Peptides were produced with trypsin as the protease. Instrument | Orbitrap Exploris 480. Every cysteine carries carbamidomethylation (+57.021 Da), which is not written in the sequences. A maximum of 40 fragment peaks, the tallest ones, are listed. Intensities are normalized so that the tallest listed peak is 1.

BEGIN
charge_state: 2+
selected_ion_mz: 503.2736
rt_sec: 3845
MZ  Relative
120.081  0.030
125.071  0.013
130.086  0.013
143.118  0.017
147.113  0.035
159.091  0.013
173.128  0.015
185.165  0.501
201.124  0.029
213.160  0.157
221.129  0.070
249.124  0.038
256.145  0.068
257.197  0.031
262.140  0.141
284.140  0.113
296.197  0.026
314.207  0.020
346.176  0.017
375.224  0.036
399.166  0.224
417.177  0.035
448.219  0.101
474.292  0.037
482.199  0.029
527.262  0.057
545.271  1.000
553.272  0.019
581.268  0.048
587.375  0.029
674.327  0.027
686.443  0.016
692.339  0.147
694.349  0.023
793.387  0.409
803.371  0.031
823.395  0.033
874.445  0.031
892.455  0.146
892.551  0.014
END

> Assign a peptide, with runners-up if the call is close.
{"IVTFPWDK": "near certain, 99%"}

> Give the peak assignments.
- 147.113: y1
- 262.140: y2
- 448.219: y3
- 545.271: y4
- 692.339: y5
- 793.387: y6
- 892.455: y7
- 213.160: b2
- 314.207: b3
- 130.086: y1-NH3
- 527.262: y4-H2O
- 674.327: y5-H2O
- 874.445: y7-H2O
- 296.197: b3-H2O
- 185.165: a2
- 173.128: VT-CO internal
- 201.124: VT internal
- 221.129: TF-CO internal
- 249.124: TF internal
- 256.145: PW-CO internal
- 284.140: PW internal
- 346.176: TFP internal
- 399.166: PWD internal
- 120.081: immonium F
- 159.091: immonium W

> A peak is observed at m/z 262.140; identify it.
That peak, m/z 262.140, is y2: the last 2 residues (DK), charge 1+.

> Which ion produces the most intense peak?
m/z 545.271 represents y4, namely the last 4 residues (PWDK), charge 1+.

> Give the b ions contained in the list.
b2 and b3.

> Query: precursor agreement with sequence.
From the calculated m/z, 503.2738, an error of -0.5 ppm follows.